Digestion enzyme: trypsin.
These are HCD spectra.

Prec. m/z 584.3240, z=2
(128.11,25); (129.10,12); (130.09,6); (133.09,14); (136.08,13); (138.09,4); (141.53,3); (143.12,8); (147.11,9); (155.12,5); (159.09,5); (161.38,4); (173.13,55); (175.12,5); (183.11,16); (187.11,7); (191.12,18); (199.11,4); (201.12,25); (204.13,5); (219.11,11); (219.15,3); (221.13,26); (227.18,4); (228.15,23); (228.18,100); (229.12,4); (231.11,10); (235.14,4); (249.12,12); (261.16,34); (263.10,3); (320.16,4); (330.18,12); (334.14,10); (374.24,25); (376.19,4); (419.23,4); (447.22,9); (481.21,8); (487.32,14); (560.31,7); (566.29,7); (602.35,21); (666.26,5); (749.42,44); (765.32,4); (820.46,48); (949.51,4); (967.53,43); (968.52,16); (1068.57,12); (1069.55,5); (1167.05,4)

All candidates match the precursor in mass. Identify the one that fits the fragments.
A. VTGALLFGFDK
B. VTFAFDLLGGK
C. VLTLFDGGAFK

Answer: B
Matched b and y ion counts: 4 for A, 12 for B and 2 for C.

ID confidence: confident
Annotated peaks:
| m/z | ion |
|---|---|
| 173.13 | a2 |
| 820.46 | y8 |
| 749.42 | y7 |
| 967.53 | y9 |
| 261.16 | y3 |
| 221.13 | internal-TF-CO |
| 201.12 | b2 |
| 374.24 | y4 |
| 602.35 | y6 |
| 191.12 | internal-FA-CO |
| 183.11 | b2-H2O |
| 487.32 | y5 |
| 1068.57 | y10 |
| 249.12 | internal-TF |
| 330.18 | b3-H2O |
| 129.10 | y1-H2O |
| 219.11 | internal-FA |
| 334.14 | internal-AFD |
| 231.11 | internal-TF-H2O |
| 147.11 | y1 |
| 447.22 | internal-AFDL |
| 481.21 | internal-FAFD |
| 187.11 | y2-NH3 |
| 130.09 | y1-NH3 |
| 204.13 | y2 |
| 320.16 | internal-TFA |
| 419.23 | b4 |
| 376.19 | internal-FDL |
| 949.51 | y9-H2O |
| 263.10 | internal-FD |